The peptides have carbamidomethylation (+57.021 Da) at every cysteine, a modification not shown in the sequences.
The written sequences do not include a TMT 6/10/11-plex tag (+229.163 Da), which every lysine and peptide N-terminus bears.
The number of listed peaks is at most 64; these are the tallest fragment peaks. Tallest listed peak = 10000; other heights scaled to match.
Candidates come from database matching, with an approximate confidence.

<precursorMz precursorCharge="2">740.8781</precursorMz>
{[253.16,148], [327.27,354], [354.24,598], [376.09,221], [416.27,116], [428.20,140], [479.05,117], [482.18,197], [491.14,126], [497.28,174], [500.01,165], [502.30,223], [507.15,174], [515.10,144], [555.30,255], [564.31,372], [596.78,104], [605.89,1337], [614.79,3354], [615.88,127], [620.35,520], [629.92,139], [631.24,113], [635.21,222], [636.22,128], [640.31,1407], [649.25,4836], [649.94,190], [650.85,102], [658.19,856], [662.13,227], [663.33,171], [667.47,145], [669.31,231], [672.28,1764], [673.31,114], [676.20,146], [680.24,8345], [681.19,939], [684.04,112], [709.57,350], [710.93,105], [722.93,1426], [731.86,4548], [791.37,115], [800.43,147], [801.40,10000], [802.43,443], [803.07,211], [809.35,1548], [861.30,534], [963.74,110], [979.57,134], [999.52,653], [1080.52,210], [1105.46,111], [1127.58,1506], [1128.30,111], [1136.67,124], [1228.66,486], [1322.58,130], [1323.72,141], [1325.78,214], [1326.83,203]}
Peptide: GNTGLEPTQTSF - 0.99
Mods: only the fixed ones
Chemical formula: C61[13C]4H102N15[15N]O23
Backbone bonds with an ion: 7 of 11
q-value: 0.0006
Peak assignments: 354.24 is y3; 482.18 is y4; 680.24 is y6; 809.35 is y7; 1080.52 is y10; 502.30 is b3; 672.28 is b5; 801.40 is b6; 999.52 is b8; 1127.58 is b9; 1228.66 is b10; 731.86 is p-H2O²⁺; 673.31 is b5 13C; 681.19 is y6 13C; 802.43 is b6 13C

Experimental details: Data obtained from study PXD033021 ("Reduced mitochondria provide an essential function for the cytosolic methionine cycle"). The material is from Paratrimastix pyriformis. Sample details: material: cells; tmt channels: differential centrifugation subcellular fractions (LOPIT). Proteolysis: trypsin. Mass spectrometer Orbitrap Fusion, fragmentation CID. The fragment scans are low resolution (about ±0.5 m/z).